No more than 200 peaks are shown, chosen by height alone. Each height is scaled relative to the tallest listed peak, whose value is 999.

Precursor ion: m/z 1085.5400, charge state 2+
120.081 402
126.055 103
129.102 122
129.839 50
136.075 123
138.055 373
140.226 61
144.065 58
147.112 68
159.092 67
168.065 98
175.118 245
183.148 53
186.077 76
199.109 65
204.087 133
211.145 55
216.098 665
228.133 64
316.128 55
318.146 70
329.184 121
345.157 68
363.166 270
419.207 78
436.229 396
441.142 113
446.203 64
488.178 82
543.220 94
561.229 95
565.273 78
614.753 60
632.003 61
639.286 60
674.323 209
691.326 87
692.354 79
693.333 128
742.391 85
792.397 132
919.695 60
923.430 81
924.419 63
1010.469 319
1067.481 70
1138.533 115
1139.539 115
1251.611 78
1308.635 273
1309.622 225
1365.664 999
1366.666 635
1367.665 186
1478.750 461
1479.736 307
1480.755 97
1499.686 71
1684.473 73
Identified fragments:
175.118  y1+ +R
436.229  y4+ +GGF
565.273  y5+ +E
693.333  y6+ +Q
792.397  y7+ +V
923.430  y8+ +M
1010.469  y9+ +S
1138.533  y10+ +Q
1251.611  y11+ +L
1308.635  y12+ +G
1365.664  y13+ +G
1478.750  y14+ +L
216.098  b2+ +TN
363.166  b3+ +F
419.207  y4-NH3+
345.157  b3-H2O+
446.203  b4-H2O+
561.229  b5-NH3+
674.323  b6-NH3+
228.133  NL internal
318.146  SMV internal
329.184  TNL internal
120.081  imm(F)
1139.539  y10+ 13C
1366.666  y13+ 13C
1367.665  y13+ 13C2
Best candidate: TNFTNLLGGLQSMVQEGGFR via the M+1 peak (0.70); else TNFTN(deam)LLGGLQSMVQEGGFR (0.20)
A deamidated peptide is hard to tell from a heavier isotope of the unmodified one.
Source protein: Mitochondrial carrier protein SCaMC-3L (SLC25A41, Q8N5S1); Protein positions: 127-146; Taxon: Homo sapiens; Observed mass: 2169.065 Da (M+1 peak)

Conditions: Organism(s): Homo sapiens. Proteins were digested with trypsin. Fragmentation technique: HCD.